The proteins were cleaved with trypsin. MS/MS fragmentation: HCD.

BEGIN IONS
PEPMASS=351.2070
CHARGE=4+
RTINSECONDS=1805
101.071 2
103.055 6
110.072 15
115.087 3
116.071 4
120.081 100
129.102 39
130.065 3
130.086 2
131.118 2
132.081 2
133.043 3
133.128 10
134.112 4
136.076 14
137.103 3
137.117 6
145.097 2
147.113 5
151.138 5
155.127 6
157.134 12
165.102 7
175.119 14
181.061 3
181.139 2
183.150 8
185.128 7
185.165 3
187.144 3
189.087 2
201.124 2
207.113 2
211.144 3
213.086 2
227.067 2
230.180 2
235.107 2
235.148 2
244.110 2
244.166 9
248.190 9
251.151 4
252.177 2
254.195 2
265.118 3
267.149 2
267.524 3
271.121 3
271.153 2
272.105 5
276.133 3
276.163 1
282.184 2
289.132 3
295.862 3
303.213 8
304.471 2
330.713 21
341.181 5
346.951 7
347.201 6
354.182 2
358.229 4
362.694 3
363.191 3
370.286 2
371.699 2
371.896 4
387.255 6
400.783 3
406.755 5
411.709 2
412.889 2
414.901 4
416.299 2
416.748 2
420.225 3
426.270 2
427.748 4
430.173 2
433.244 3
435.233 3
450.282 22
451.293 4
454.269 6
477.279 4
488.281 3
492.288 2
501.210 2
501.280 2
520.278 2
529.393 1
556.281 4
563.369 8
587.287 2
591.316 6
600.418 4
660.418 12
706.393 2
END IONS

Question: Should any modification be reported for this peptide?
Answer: Yes. Modification list: carbamidomethylation on C1.

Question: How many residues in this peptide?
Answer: Residues: 11.

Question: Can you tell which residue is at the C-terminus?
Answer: Arginine, R.

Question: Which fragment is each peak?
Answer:
175.119 → y1+
303.213 → y2+
450.282 → y3+
563.369 → y4+
282.184 → y4++
660.418 → y5+
330.713 → y5++
387.255 → y6++
371.896 → y9+++
289.132 → b2+
501.210 → b4+
371.699 → b6++
420.225 → b7++
271.121 → b2-H2O+
272.105 → b2-NH3+
362.694 → b6-H2O++
411.709 → b7-NH3++
133.043 → a1+
346.951 → p-NH3++++
183.150 → int(LP-CO)
211.144 → int(LP)
213.086 → int(PD)
341.181 → int(KPD)
454.269 → int(PDKL)
120.081 → imm F
347.201 → p-NH3++++ 13C

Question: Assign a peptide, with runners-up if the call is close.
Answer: C[Carbamidomethyl]KPDKLPLFKR (firm)

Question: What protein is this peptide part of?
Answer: Large ribosomal subunit protein mL65 (MRPS30, Q9NP92), residues 266 to 276.

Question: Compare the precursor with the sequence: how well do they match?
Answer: The calculated m/z equals 351.2063; accordingly, the error equals +1.9 ppm.